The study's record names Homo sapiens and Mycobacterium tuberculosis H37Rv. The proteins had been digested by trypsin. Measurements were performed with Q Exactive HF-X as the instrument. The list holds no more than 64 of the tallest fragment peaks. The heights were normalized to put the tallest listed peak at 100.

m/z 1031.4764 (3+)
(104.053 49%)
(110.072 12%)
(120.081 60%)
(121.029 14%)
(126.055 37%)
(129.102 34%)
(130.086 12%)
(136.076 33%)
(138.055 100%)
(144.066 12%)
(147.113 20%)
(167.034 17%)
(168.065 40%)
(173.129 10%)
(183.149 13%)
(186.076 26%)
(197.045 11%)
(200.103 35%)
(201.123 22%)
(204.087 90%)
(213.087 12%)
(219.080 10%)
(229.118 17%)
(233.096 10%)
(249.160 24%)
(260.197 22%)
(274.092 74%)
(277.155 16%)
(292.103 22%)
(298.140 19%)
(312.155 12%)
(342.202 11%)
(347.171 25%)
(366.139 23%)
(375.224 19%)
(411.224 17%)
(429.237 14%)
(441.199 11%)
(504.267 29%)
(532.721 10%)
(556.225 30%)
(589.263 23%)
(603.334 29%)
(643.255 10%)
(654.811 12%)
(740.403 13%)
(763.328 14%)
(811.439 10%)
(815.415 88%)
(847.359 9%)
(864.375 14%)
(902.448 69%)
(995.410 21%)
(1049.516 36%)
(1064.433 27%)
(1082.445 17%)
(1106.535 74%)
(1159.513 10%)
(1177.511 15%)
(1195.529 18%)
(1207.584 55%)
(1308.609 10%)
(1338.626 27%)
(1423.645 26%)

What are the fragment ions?
147.113 is y_1+ +K; 260.197 is y_2+ +L; 375.224 is y_3+ +D; 504.267 is y_4+ +E; 603.334 is y_5+ +V; 815.415 is y_7+ +PD; 902.448 is y_8+ +S; 1049.516 is y_9+ +F; 1106.535 is y_10+ +G; 1207.584 is y_11+ +T; 1338.626 is y_12+ +M; 277.155 is b_2+ +YL; 763.328 is b_7+; 864.375 is b_8+ +T; 995.410 is b_9+ +M; 1082.445 is b_10+ +S; 1195.529 is b_11+ +I; 1308.609 is b_12+ +L; 1423.645 is b_13+ +D; 129.102 is y_1-H2O+; 130.086 is y_1-NH3+; 1064.433 is b_10-H2O+; 1177.511 is b_11-H2O+; 249.160 is a_2+; 173.129 is internal SI-CO; 201.123 is internal SI; 213.087 is internal PD; 219.080 is internal MS; 229.118 is internal LD; 233.096 is internal TM; 312.155 is internal PDV; 342.202 is internal ILD; 429.237 is internal SILD; 441.199 is internal PDVE; 556.225 is internal PDVED; 104.053 is imm(M); 120.081 is imm(F); 136.076 is imm(Y)

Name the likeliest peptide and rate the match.
YLGDQDATMSILDISMMTGFSPDVEDLK - 0.99

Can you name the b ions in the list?
b2, b7, b8, b9, b10, b11, b12 and b13.

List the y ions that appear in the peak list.
y1, y2, y3, y4, y5, y7, y8, y9, y10, y11 and y12.

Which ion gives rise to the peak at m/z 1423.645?
The ion b_13+ gives the peak at m/z 1423.645; it corresponds to the first 13 residues (YLGDQDATMSILD), charge 1+.